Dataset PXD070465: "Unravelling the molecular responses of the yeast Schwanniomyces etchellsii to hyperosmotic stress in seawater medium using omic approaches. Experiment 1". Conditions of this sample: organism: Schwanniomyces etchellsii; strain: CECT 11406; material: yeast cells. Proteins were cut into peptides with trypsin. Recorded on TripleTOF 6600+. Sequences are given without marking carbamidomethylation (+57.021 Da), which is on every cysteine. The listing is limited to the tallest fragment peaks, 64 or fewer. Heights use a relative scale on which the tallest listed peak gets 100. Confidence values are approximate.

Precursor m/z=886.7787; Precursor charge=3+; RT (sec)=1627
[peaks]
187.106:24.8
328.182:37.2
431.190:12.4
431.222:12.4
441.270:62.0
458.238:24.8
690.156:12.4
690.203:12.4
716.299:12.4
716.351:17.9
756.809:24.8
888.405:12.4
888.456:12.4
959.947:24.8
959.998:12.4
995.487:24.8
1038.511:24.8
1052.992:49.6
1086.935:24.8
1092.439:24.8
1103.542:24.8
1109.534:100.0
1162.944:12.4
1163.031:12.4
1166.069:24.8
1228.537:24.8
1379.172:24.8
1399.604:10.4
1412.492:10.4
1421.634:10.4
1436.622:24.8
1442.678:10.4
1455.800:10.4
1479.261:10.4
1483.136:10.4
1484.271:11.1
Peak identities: [(959.947, "y16²⁺"), (995.487, "y17²⁺ +A"), (1052.992, "y18²⁺ +D"), (1109.534, "y19²⁺ +L"), (1166.069, "y20²⁺ +I"), (328.182, "b3 +DVL"), (441.270, "b4 +I"), (187.106, "a2")]
What it could be:
- DVLILDAPEEHHTVSEGENLVWR	tentative, 60%
Measured neutral mass: 2657.314 Da